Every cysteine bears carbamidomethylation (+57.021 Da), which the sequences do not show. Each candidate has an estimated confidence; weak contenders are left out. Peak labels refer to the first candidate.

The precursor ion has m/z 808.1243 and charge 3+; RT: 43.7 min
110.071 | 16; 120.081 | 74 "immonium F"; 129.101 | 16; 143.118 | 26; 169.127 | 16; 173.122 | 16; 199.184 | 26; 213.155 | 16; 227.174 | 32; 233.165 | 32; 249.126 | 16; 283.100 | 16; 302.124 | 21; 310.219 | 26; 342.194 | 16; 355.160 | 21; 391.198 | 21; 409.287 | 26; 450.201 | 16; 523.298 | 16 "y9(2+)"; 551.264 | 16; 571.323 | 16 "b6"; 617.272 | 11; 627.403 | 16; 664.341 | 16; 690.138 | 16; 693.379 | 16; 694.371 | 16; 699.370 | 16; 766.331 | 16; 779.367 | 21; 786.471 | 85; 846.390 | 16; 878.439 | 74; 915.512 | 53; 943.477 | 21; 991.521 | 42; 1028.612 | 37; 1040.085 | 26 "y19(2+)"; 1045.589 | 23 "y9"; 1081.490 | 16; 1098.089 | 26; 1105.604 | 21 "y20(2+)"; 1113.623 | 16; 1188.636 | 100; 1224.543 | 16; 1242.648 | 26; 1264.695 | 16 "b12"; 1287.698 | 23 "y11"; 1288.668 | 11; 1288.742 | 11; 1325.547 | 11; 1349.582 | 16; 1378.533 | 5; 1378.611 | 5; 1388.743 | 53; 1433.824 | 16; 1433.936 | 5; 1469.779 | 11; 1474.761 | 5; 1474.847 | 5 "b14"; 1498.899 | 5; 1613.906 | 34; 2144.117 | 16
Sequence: LVMVGAPEKPLELPVFPLLM[+15.9949]GR (very likely)
Backbone bonds with an ion: 7 of 21
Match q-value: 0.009
Neutral mass: 2421.351 Da
Order taken from the database: L1-V2, V4-A6, P7-L11, V15-R22

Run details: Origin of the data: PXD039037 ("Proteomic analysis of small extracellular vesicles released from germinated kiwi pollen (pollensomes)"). Sample organism: Actinidia chinensis. Experimental condition: material: extracellular vesicles from pollen; treatment: germinated pollen; medium: germination medium (10% sucrose, boric acid, calcium nitrate). The sample was digested using trypsin. Tandem mass spectra were obtained on TripleTOF 6600.